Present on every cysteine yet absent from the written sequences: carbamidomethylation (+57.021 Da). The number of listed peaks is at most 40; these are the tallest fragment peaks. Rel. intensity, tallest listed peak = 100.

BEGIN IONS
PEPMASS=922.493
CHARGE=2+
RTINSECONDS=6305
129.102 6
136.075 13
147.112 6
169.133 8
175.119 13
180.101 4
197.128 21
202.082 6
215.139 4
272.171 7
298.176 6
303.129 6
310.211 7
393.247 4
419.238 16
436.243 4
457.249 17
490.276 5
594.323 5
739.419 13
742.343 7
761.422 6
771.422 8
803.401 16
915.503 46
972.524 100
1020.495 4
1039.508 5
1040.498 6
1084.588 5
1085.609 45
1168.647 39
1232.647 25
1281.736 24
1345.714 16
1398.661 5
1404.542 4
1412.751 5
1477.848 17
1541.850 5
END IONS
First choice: SNTPVIM[+15.9949]IGPGTGLAPFR, probability 99%
Mods: oxidation on M7 | Calculated monoisotopic mass: 1842.9662 Da | Explained intensity: 77% | Measured neutral mass: 1842.971 Da | Order taken from the database: S1-N2, P4-I6, P10-G11, T12-L14, P16-F17
Annotated peaks: y1 at 175.119, y3 at 419.238, y4 at 490.276, y7 at 761.422, y9 at 915.503, y10 at 972.524, y11 at 1085.609, y12 at 1232.647, y15 at 1541.850, y15++ at 771.422, b2 at 202.082, b3 at 303.129, y12-CH4SO at 1168.647, y13-CH4SO at 1281.736, y15-CH4SO at 1477.848, b6-H2O at 594.323, b7-NH3 at 742.343, internal-PV-CO at 169.133, internal-PV at 197.128, internal-TPV at 298.176, internal-PVI at 310.211, internal-PVIM[+15.9949] at 457.249

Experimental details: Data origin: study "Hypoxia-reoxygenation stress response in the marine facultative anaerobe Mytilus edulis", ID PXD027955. The origin of the sample is Mytilus edulis. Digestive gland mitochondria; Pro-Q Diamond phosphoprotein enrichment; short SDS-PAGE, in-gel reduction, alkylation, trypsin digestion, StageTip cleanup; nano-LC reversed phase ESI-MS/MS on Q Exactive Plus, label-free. Conditions of this sample: material: digestive gland mitochondria; extract: phosphoprotein enrichment; treatment: normoxic control. Proteins were proteolysed with trypsin.